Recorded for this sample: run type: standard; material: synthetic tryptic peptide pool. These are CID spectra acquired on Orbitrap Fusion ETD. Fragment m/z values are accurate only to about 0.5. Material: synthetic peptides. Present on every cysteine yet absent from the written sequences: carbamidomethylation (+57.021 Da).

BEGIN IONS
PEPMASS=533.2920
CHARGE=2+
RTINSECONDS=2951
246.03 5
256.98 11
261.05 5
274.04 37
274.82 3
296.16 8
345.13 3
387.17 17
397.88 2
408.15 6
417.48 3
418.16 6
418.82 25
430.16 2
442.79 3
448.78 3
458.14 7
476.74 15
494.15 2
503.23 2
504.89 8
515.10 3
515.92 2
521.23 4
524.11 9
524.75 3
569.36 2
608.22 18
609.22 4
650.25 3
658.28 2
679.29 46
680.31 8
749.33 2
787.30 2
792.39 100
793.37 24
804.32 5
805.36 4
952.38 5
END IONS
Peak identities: 792.39 -> y8, 679.29 -> y7, 274.04 -> b2, 793.37 -> y8 isotope, 608.22 -> y6, 387.17 -> b3, 256.98 -> b2-NH3, 524.11 -> p-H2O^2, 296.16 -> y6-H2O^2 or y6-NH3^2, 680.31 -> y7 isotope, 458.14 -> b4, 408.15 -> y4, 246.03 -> a2, 261.05 -> y3, 521.23 -> y5, 805.36 -> b7, 609.22 -> y6 isotope, 658.28 -> b6, 503.23 -> y5-H2O, 787.30 -> b7-H2O, 430.16 -> a4
Assignment: CLLASLFGGK - 95%
Chemical formula: C48H80N12O13S; Monoisotopic mass: 1064.5689 Da; Bond coverage: 6 of 9; Precursor neutral mass: 1064.569 Da; Peptide ends: one end was not made by the enzyme